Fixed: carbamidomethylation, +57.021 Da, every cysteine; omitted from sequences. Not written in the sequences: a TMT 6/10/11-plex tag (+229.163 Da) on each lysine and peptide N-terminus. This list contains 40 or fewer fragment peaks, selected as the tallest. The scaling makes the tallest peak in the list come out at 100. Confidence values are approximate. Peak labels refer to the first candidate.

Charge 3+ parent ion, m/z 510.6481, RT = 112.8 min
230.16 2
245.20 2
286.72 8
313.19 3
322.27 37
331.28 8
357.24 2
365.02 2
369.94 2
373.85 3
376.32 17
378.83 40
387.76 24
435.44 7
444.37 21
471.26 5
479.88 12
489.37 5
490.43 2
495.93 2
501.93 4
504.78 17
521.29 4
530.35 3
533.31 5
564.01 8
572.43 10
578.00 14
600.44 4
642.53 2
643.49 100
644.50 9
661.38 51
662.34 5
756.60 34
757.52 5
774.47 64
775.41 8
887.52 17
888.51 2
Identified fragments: none made
Call: unidentified
Neutral mass: 1528.922 Da

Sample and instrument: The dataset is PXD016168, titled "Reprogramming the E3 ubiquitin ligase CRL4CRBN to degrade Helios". The sample originates from Homo sapiens. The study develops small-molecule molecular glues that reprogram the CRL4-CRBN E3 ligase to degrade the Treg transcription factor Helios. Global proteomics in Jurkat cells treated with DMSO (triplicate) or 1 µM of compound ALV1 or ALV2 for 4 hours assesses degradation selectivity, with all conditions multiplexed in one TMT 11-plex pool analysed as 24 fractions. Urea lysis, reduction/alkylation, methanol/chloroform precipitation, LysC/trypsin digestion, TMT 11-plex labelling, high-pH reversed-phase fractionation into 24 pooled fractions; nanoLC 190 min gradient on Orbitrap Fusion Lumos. The sample: run type: fraction series; strain: Jurkat; material: cells; health: T-cell acute lymphoblastic leukemia cell line; time: 4 hours; tmt channels: vehicle (DMSO) x3, ALV1 1 µM, ALV2 1 µM; fraction: 11. The enzyme used for digestion was trypsin. Precursors were fragmented using CID; instrument: Orbitrap Fusion Lumos. Fragments were measured at unit resolution, so match them within 0.5 m/z.